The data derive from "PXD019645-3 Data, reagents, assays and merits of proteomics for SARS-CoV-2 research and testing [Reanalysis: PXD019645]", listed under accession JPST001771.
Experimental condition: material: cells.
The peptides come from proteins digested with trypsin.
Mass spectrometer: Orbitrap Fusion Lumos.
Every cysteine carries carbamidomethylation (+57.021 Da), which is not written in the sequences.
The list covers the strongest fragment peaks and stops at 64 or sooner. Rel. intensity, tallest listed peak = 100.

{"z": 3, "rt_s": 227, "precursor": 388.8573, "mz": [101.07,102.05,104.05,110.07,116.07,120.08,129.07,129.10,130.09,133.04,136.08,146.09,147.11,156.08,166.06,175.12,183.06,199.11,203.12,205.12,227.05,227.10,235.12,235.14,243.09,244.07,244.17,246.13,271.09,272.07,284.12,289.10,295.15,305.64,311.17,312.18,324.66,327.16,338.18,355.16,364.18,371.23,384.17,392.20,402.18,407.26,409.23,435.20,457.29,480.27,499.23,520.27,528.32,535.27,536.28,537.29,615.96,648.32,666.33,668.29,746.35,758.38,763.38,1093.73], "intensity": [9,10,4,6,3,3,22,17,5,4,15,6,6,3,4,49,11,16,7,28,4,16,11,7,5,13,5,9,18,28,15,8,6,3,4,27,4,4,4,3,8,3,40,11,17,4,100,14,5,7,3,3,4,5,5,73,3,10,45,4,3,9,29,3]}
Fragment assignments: 175.12 y1 | 312.18 y2 | 409.23 y3 | 205.12 y3^2 | 480.27 y4 | 537.29 y5 | 666.33 y6 | 763.38 y7 | 289.10 b2 | 402.18 b3 | 499.23 b4 | 295.15 y2-17 | 392.20 y3-17 | 520.27 y5-17 | 648.32 y6-18 | 324.66 y6-18^2 | 746.35 y7-17 | 271.09 b2-18 | 272.07 b2-17 | 384.17 b3-18 | 101.07 a1 | 129.07 internal GA | 199.11 internal PE-28 | 227.10 internal PE | 235.12 internal PH | 284.12 internal PEG | 355.16 internal PEGA | 102.05 Imm-E | 110.07 Imm-H | 133.04 Imm-C(cam)
What it could be: {"QCLPEGAPHR": 0.99}
Mods: only the fixed ones
Chemical formula: C48H77N17O15S
Precursor mass error: -0.4 ppm
Cleavages seen: 8 of 9
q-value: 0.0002
Neutral mass: 1163.550 Da
Residues the ladder does not order: Q1-C2